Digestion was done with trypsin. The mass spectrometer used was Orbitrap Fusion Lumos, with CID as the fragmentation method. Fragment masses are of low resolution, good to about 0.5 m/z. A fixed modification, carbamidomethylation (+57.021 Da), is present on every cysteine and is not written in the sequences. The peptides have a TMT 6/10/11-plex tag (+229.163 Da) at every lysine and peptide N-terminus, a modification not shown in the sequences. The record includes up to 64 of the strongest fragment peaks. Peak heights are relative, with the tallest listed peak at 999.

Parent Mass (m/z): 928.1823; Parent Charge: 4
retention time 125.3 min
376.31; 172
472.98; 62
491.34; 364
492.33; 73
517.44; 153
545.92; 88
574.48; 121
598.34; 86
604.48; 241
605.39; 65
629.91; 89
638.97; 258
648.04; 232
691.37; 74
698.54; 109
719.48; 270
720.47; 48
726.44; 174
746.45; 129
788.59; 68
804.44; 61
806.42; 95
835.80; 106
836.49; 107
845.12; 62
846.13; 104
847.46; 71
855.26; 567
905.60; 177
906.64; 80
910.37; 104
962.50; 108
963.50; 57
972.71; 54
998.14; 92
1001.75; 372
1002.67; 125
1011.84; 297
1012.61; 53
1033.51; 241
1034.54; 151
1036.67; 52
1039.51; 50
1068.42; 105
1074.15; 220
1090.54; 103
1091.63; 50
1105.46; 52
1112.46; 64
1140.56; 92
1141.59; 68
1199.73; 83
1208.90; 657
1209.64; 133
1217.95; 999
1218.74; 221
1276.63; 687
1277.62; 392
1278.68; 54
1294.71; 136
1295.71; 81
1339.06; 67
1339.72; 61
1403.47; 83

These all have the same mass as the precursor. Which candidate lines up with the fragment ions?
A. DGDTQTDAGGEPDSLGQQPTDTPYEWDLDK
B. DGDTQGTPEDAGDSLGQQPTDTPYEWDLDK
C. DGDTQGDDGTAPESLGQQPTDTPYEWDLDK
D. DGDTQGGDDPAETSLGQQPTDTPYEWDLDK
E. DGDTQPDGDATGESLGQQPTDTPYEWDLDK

A, peptide DGDTQTDAGGEPDSLGQQPTDTPYEWDLDK.

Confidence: confident, 99%
Fragment annotation: 376.31 is y1+; 491.34 is y2+; 492.33 is y2+ iso1; 517.44 is b3+ or b8++; 545.92 is b9++; 574.48 is b10++; 604.48 is y3+; 605.39 is y3+ iso1; 638.97 is b11++ or y8-H2O++; 648.04 is y8++; 698.54 is y9++; 719.48 is y4+; 720.47 is y4+ iso1; 746.45 is b5+; 806.42 is y11++; 845.12 is b15++; 847.46 is b6+; 855.26 is y12++; 905.60 is y5+; 906.64 is y5+ iso1; 962.50 is b7+; 963.50 is b7+ iso1; 1001.75 is b18++; 1011.84 is y15++; 1033.51 is b8+; 1068.42 is y16++; 1090.54 is b9+; 1199.73 is b22-H2O++; 1208.90 is b22++; 1217.95 is y19++; 1276.63 is b11+; 1277.62 is b11+ iso1; 1294.71 is y8+; 1295.71 is y8+ iso1; 1403.47 is b25++